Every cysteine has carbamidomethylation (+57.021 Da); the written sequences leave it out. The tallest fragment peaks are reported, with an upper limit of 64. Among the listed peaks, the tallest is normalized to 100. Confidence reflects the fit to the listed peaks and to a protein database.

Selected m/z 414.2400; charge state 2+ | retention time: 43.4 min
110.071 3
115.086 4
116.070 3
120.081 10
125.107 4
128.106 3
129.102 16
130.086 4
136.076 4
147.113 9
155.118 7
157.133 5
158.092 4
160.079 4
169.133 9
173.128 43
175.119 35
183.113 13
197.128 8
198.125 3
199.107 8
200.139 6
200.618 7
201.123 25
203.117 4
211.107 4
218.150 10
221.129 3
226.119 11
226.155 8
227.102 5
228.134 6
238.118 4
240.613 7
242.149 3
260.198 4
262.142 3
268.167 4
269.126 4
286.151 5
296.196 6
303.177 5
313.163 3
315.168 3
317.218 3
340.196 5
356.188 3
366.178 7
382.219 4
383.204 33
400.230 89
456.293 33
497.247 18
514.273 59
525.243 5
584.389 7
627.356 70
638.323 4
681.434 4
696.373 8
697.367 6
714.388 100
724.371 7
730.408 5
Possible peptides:
1) LSLNPQR (near certain, 99%)
PTMs: none; Chemical formula: C35H62N12O11; Calculated monoisotopic mass: 826.4661 Da; Explained intensity: 68%; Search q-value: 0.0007; Organism: Mycobacterium tuberculosis; Measured neutral mass: 826.465 Da; Order not shown by the fragments: none
Peak labels: y1-17 = 158.092; a2 = 173.128; y1 = 175.119; b2-18 = 183.113; PQ-28 internal = 198.125; LN-28 internal = 200.139; b2 = 201.123; PQ internal = 226.119; LN internal = 228.134; y2-17 = 286.151; b3-18 = 296.196; y2 = 303.177; SLN internal = 315.168; y3-18 = 382.219; y3-17 = 383.204; y3 = 400.230; y4-17 = 497.247; y4 = 514.273; y5 = 627.356; y6-18 = 696.373; y6-17 = 697.367; y6 = 714.388

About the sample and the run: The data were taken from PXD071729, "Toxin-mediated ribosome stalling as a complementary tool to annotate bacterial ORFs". Species: Mycobacterium tuberculosis H37Rv. Cleaved with trypsin. Instrument: Orbitrap Eclipse.